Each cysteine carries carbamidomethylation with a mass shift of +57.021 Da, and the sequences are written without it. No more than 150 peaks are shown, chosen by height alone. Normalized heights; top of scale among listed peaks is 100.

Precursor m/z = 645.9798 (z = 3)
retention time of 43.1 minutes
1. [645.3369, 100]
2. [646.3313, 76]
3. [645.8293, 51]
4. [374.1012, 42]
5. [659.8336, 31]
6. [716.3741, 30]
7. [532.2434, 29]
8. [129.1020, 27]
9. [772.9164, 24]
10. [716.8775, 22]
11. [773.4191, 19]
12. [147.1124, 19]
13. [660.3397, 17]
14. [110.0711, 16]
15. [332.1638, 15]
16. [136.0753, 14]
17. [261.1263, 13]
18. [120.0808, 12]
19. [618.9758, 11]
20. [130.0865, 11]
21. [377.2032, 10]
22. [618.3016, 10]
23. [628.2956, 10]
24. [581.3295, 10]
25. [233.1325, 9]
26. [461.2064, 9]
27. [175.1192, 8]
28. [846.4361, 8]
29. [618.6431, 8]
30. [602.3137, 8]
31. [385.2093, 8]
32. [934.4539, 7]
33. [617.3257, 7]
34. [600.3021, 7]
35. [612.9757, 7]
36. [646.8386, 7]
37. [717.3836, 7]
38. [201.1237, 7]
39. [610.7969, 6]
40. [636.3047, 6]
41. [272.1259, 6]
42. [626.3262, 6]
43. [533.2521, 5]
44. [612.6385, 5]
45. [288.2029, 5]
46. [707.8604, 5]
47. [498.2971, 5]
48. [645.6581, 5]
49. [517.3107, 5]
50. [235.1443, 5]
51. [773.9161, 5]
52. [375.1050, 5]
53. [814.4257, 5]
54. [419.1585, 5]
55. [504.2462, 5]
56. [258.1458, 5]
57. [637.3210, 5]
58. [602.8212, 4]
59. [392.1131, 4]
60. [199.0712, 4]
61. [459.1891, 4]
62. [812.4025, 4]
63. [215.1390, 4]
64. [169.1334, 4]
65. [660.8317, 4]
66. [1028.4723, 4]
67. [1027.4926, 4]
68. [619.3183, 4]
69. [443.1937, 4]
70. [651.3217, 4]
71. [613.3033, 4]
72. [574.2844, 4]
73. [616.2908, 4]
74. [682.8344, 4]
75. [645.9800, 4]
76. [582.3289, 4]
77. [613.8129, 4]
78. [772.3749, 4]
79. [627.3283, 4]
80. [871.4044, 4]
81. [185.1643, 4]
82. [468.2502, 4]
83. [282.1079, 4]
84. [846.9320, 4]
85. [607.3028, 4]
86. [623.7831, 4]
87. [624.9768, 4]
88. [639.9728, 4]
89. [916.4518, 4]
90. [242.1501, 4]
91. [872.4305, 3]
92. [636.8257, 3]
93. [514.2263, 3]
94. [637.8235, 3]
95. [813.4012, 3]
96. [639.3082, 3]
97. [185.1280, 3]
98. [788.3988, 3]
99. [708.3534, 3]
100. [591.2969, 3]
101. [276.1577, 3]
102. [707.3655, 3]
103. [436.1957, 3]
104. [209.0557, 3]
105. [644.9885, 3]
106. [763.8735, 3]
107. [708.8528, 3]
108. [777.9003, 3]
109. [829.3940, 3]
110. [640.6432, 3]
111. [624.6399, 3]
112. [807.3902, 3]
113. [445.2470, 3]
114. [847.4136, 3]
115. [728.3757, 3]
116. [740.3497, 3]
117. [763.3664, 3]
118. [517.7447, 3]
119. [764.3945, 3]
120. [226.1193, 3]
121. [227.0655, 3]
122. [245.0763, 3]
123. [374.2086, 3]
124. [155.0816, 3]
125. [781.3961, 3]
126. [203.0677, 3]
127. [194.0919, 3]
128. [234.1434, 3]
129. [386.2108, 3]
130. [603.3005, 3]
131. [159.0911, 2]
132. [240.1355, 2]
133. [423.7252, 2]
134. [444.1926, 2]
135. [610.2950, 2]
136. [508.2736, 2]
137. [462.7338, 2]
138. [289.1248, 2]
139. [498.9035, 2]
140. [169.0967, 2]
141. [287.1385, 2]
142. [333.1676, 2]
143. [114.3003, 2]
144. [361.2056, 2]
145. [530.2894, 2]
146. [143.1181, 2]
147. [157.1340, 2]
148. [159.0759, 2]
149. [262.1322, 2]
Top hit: EDM[Oxidation]IIDRINENSITEK
Conf.: possible, 50%
Other contenders: EDM[Oxidation]LIDRINENSITEK, possible, 50%
Measured neutral mass: 1934.918 Da
Identified fragments for the first candidate: 129.1020 y1-H2O+, 130.0865 y1-NH3+, 147.1124 y1+, 227.0655 b2-H2O+, 245.0763 b2+, 258.1458 y2-H2O+, 276.1577 y2+, 374.1012 b3-H2O+, 374.2086 int. M[Oxidation]II, 375.1050 b3-H2O+ isotope, 377.2032 y3+, 392.1131 b3+, 436.1957 b7-H2O++, 602.3137 y10++, 602.8212 y10++ isotope, 639.9728 precursor-H2O+++, 645.9800 precursor+++, 651.3217 y11-NH3++, 659.8336 y11++, 660.3397 y11++ isotope, 707.3655 y12-H2O++, 707.8604 y12-NH3++, 716.3741 y12++, 716.8775 y12++ isotope, 717.3836 y12++ 2nd isotope, 764.3945 y13-NH3++, 772.9164 y13++, 773.4191 y13++ isotope, 773.9161 y13++ 2nd isotope, 846.4361 y14++, 846.9320 y14++ isotope, 871.4044 b7-H2O+, 934.4539 y8+

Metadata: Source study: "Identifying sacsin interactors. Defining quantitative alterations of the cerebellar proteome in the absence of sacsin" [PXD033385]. Species in the dataset: Homo sapiens and Mus musculus. The study asks what sacsin, the protein lost in the neurodegenerative ataxia ARSACS, does in neurons. Endogenous sacsin was immunoprecipitated from SH-SY5Y cells differentiated into neurons, with SACS knockout cells as the negative control, to find its interactors. Label-free proteomics compared cerebella of 5-month-old Sacs knockout and wild-type mice (3 each, each injected twice). Digest: trypsin. Which fragmentation method? HCD.